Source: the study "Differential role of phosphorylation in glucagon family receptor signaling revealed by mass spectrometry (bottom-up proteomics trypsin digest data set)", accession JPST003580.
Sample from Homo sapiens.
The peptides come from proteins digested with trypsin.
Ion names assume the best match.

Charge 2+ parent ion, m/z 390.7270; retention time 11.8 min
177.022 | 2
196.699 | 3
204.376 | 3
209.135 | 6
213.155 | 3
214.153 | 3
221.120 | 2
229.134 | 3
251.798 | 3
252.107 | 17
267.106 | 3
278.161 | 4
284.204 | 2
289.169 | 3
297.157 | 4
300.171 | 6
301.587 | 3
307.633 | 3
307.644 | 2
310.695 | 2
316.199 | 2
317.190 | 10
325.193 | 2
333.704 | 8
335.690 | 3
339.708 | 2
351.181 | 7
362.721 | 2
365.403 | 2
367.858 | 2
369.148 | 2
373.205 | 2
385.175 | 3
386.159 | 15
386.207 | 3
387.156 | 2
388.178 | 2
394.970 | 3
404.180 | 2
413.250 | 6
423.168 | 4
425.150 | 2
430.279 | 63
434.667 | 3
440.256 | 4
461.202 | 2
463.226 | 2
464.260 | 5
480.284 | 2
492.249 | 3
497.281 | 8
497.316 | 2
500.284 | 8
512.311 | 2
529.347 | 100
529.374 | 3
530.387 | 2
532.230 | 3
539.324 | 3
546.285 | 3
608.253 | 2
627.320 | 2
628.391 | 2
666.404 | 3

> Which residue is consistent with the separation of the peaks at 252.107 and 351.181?
Between the peaks lies a gap of 99.074, matching valine (V), for which the residue mass is 99.068.

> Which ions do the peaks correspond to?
{"317.190": "y_3", "430.279": "y_4", "529.347": "y_5", "666.404": "y_6", "333.704": "y_6^2", "252.107": "b_2", "351.181": "b_3", "464.260": "b_4", "229.134": "y_2-NH3", "300.171": "y_3-NH3", "413.250": "y_4-NH3", "512.311": "y_5-NH3", "325.193": "y_6-NH3^2"}

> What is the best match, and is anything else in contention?
(cam)-GHVIAAR, 85%

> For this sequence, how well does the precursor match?
Calculated m/z: 390.7274; error: -1.0 ppm.

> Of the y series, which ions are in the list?
y3, y4, y5 and y6.